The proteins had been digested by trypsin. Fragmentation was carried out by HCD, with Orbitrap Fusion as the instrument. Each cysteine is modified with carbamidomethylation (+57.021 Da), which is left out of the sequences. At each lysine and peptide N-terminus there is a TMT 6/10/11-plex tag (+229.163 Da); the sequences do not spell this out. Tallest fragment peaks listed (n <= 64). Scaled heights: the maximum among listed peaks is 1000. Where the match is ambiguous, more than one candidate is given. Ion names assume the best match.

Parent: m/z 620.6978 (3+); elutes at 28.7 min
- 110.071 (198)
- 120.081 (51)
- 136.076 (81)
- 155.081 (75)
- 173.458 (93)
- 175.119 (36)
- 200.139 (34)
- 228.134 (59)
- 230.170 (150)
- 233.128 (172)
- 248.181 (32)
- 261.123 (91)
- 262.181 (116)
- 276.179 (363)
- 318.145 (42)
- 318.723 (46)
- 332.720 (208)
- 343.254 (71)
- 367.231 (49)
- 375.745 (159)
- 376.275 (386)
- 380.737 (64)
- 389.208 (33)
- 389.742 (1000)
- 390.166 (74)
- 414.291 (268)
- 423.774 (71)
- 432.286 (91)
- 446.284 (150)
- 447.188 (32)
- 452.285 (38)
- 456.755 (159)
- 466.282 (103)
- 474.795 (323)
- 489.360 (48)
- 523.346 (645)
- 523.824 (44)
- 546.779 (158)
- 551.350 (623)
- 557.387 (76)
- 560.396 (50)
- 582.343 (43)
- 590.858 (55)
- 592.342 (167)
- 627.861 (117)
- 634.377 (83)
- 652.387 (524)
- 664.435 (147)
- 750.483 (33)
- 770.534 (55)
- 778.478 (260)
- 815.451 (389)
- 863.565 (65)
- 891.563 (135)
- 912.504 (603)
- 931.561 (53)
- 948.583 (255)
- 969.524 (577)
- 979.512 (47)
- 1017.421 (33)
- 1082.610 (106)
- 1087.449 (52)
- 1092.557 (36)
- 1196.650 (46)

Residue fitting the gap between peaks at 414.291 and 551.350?
Measured gap 137.059 versus residue mass 137.059: a match to histidine (H).

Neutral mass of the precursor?
That works out to 1859.072 Da: (m/z − 1.00728) × 3.

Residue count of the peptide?
Length: 12 residues.

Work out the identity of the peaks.
y1 at 376.275; y2 at 523.346; y3 at 652.387; y4 at 815.451; y5 at 912.504; y5^2 at 456.755; y6 at 969.524; y7 at 1082.610; y8 at 1196.650; b1 at 343.254; b2 at 414.291; b3 at 551.350; b3^2 at 276.179; b4 at 664.435; b4^2 at 332.720; b5 at 778.478; b5^2 at 389.742; b6 at 891.563; b6^2 at 446.284; b7 at 948.583; b7^2 at 474.795; y3-H2O at 634.377; b5-H2O^2 at 380.737; b7-NH3 at 931.561; b7-NH3^2 at 466.282; a5 at 750.483; a6 at 863.565; internal GP at 155.081; internal LN-CO at 200.139; internal LN at 228.134; internal PY-CO at 233.128; internal PY at 261.123; internal GPY at 318.145; internal PYE at 390.166; internal GPYE at 447.188; immonium H at 110.071; immonium F at 120.081; immonium Y at 136.076; cleaved tag at 230.170

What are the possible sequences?
* LAHLNLGPYEFK, very strong

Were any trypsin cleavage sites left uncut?
None.

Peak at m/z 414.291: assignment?
The peak at m/z 414.291 is b2: the first 2 residues (LA), charge 1+.

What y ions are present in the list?
y1, y2, y3, y4, y5, y6, y7 and y8.

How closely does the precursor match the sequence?
That is an error of +0.3 ppm, since the calculated m/z is 620.6976.